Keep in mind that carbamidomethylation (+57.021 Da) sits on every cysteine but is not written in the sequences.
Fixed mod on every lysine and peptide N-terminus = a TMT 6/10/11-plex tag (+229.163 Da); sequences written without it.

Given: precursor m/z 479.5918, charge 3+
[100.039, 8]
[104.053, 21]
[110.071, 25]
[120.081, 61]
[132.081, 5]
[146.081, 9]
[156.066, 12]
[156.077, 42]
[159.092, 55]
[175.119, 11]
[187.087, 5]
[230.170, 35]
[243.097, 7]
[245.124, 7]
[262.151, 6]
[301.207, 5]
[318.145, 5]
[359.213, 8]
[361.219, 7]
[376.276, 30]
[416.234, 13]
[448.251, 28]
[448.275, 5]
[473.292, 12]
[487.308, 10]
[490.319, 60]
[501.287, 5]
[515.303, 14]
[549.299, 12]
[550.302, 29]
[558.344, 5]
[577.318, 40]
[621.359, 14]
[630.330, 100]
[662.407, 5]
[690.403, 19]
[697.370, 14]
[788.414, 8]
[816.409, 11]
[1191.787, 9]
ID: EGVDWMNK [confident, 99%]
Mods: only the fixed ones
Molecular formula: C58[13C]8H103N13[15N]2O18S
Theoretical neutral mass: 1435.7535 Da
Matched intensity: 50%
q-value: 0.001
Protein: NADH dehydrogenase [ubiquinone] flavoprotein 1, mitochondrial (NDUFV1, P49821)
Residues: 387-394
Species: Homo sapiens
Precursor neutral mass: 1435.754 Da
Order taken from the database: none
Peak annotations: 104.053 = immonium M, 159.092 = immonium W, 230.170 = whole tag, 359.213 = b1, 376.276 = y1, 416.234 = b2, 473.292 = y2-NH3, 487.308 = a3, 490.319 = y2, 515.303 = b3, 621.359 = y3, 630.330 = b4, 788.414 = a5, 816.409 = b5

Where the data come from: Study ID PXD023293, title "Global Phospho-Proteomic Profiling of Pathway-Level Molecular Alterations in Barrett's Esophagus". Origin (species): Homo sapiens. Sample details: material: esophageal biopsy; multiplexed: Barrett's esophagus, paired adjacent normal and non-Barrett's control biopsies. The protease here was trypsin. Instrument | Q Exactive HF-X. Fragment m/z values are singly charged equivalents where a charge could be assigned, and as recorded otherwise.